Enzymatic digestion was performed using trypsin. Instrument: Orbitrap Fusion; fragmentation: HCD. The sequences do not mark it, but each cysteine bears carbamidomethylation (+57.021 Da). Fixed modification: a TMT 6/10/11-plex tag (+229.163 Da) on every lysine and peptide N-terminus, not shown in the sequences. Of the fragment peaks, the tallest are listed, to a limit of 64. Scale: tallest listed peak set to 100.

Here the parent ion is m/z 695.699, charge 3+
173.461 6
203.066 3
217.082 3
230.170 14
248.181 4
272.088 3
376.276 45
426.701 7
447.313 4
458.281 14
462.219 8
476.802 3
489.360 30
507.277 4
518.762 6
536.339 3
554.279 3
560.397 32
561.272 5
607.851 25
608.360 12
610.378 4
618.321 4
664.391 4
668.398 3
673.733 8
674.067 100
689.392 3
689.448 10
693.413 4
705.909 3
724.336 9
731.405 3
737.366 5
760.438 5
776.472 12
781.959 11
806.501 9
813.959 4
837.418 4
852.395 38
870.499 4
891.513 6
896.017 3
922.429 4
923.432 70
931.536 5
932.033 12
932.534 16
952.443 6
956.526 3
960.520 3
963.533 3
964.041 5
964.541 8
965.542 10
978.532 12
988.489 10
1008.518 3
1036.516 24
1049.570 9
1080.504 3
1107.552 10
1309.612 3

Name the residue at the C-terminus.
Lysine, K.

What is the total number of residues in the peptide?
It has 15 residues.

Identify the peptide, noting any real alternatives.
NYTEDAIASDSEAIK (0.99)

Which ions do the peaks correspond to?
m/z 376.28: y1
m/z 489.36: y2
m/z 560.40: y3
m/z 776.47: y5
m/z 978.53: y7
m/z 1049.57: y8
m/z 507.28: b2
m/z 737.37: b4
m/z 852.40: b5
m/z 923.43: b6
m/z 1036.52: b7
m/z 1107.55: b8
m/z 1309.61: b10
m/z 960.52: y7-H2O
m/z 1008.52: a7
m/z 203.07: int(SD)
m/z 217.08: int(SE)
m/z 230.17: cleaved tag

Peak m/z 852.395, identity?
Ion b5 is the peak at m/z 852.395: the first 5 residues (NYTED), charge 1+.

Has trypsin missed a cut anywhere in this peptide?
No site was missed.

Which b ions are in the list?
b2, b4, b5, b6, b7, b8 and b10.

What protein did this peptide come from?
Proteasome subunit alpha-type 8 (PSMA8, Q8TAA3), residues 183 to 197.